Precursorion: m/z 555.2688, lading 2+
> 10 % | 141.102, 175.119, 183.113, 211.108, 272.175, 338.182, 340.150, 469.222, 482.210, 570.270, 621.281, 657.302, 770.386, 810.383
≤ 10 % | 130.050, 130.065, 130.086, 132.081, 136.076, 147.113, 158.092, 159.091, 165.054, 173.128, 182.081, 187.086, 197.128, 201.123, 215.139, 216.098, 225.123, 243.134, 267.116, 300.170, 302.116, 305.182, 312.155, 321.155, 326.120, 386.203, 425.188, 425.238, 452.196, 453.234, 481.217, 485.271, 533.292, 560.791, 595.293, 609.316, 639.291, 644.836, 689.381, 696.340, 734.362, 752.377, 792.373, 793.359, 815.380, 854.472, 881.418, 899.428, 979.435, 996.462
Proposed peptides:
1. (pyro)-QVELSTMYR, 99%
Monoisotopic mass: 1108.5223 Da
Matched intensity: 62%
Measured neutral mass: 1108.523 Da
Peak labels: [(175.119, "y1+"), (338.182, "y2+"), (469.222, "y3+"), (570.270, "y4+"), (657.302, "y5+"), (770.386, "y6+"), (899.428, "y7+"), (211.108, "b2+"), (340.150, "b3+"), (453.234, "b4+"), (158.092, "y1-NH3+"), (321.155, "y2-NH3+"), (452.196, "y3-NH3+"), (639.291, "y5-H2O+"), (752.377, "y6-H2O+"), (881.418, "y7-H2O+"), (183.113, "a2+"), (312.155, "a3+"), (425.238, "a4+"), (173.128, "internal LS-CO"), (201.123, "internal LS"), (215.139, "internal EL-CO"), (225.123, "internal EL-H2O"), (243.134, "internal EL"), (136.076, "immonium Y")]

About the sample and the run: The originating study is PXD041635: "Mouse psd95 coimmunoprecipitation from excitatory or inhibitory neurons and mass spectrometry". The biological material was derived from Mus musculus. Sample details: genotype: PSD95-GFP knock-in, Cre in vGAT inhibitory neurons; neuron type: inhibitory; extract: GFP nanobody pull-down of PSD95 complexes. Digestion enzyme: trypsin. Tandem mass spectra were obtained on LTQ by means of HCD fragmentation.